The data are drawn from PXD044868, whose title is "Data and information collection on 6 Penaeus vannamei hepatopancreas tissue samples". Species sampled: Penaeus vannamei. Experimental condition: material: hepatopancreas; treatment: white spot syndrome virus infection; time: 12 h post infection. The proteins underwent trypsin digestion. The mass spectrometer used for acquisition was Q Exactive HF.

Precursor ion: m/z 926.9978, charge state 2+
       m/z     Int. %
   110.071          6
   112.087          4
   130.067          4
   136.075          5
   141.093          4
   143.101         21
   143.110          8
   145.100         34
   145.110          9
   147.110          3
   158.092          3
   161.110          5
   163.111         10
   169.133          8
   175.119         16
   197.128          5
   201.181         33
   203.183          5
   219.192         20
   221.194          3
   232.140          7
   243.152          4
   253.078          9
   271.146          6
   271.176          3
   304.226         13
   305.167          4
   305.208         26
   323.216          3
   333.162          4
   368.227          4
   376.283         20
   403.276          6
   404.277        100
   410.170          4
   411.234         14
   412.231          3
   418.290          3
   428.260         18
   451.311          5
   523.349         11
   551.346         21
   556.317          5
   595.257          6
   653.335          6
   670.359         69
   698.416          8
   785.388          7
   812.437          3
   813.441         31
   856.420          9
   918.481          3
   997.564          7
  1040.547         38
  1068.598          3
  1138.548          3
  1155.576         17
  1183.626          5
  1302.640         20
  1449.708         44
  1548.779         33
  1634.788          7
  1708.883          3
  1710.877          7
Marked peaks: 112.087 imm. R-NH3, 158.092 y1-NH3, 169.133 int(PV-CO), 175.119 y1, 197.128 int(PV), 232.140 y2, 376.283 a1, 404.277 b1, 410.170 int(FFD), 411.234 y4-NH3, 428.260 y4, 523.349 a2, 551.346 b2, 556.317 y5, 653.335 y6-NH3, 670.359 y6, 698.416 b3, 785.388 y7, 813.441 b4, 856.420 y8, 918.481 prec-NH3 2+, 997.564 b6, 1040.547 y10, 1068.598 b7, 1138.548 y11-NH3, 1155.576 y11, 1183.626 b8, 1302.640 y12, 1449.708 y13
Match: (itraq8)-VFFDIAADNQPVGR - 0.99
Modified residues: an iTRAQ 8-plex tag on the N-terminus
Intensity explained: 61%
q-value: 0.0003